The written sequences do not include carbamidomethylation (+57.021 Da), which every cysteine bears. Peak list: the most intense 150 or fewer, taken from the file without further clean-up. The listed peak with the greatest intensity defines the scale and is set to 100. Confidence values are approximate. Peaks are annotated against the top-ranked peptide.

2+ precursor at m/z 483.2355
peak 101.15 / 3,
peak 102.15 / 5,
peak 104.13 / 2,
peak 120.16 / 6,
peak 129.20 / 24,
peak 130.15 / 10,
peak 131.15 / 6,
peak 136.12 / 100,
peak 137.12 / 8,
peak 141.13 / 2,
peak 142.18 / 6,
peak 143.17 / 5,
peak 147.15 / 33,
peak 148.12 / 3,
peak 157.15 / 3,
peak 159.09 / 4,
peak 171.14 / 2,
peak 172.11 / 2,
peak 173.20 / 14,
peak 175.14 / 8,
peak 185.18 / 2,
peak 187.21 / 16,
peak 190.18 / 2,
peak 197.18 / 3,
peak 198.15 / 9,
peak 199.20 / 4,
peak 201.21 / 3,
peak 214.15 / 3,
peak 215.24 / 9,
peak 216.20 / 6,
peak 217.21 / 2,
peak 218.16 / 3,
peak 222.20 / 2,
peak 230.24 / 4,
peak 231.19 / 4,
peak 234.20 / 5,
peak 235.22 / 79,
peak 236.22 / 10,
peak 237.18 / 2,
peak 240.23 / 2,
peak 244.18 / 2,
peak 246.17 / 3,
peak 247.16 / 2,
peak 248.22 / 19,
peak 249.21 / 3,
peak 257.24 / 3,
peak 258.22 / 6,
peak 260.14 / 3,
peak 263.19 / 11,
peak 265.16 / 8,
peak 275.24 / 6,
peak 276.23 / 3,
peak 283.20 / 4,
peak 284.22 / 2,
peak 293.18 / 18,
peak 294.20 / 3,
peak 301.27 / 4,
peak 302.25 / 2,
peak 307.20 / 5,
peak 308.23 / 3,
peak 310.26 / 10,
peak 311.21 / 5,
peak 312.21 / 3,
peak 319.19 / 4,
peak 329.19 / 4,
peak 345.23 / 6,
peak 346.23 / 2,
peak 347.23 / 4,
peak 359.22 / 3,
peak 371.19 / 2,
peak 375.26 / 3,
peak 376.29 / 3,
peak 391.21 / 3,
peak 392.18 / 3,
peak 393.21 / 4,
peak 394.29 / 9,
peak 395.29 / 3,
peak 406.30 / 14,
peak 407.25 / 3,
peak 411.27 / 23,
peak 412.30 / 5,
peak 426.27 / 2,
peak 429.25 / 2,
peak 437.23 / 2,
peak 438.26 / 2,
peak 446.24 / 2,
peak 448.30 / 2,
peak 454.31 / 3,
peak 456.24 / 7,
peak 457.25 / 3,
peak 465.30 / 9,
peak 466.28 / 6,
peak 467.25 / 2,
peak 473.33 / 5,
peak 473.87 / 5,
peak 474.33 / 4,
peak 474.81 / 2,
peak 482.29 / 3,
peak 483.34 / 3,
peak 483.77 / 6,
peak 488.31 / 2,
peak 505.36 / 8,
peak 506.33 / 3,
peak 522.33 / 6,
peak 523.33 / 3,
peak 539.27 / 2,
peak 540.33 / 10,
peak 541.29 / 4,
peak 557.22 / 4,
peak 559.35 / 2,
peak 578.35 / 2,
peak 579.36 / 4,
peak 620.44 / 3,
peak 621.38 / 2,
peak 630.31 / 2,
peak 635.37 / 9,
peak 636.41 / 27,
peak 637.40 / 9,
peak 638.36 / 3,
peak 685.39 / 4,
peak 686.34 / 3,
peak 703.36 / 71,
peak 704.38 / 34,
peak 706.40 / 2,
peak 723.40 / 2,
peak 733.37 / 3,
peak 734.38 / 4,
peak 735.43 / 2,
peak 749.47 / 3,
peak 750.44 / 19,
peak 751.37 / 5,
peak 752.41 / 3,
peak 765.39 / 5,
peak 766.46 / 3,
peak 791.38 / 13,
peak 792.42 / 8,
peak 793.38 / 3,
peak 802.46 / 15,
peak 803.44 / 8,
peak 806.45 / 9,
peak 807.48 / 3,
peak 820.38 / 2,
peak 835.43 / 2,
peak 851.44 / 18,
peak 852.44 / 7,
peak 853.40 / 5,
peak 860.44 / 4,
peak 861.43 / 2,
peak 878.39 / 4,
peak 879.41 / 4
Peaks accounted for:
mz,ion
147.15,y1 +K
248.22,y2 +T
411.27,y3 +Y
540.33,y4 +E
703.36,y5 +Y
802.46,y6 +V
263.19,b2 +YV
426.27,b3 +Y
129.20,y1-H2O
230.24,y2-H2O
394.29,y3-NH3
522.33,y4-H2O
685.39,y5-H2O
235.22,a2
791.38,a6
395.29,y3-NH3 isotope
412.30,y3 isotope
541.29,y4 isotope
704.38,y5 isotope
803.44,y6 isotope
Peptide matches:
- YVYEYTK [almost certain, 99%]
Modified residues: none
Chemical formula: C47H64N8O14
Calculated mass: 964.4542 Da
Mass error: +2.3 ppm
Bonds covered: 6 of 6
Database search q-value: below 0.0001
From protein: NADPH-dependent FMN reductase (Nmar_1737, A9A2V6)
Taxon: Nitrosopumilus maritimus
Residues the ladder does not order: none

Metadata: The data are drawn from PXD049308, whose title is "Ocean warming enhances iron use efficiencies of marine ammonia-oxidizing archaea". The sample is from Nitrosopumilus maritimus SCM1. Sample conditions: strain: SCM1; material: whole cells; medium: trace metal clean medium with 1 mM ammonia. Digested with trypsin. The spectra were recorded on Orbitrap Fusion. Expect fragment mass errors of up to 0.5 m/z.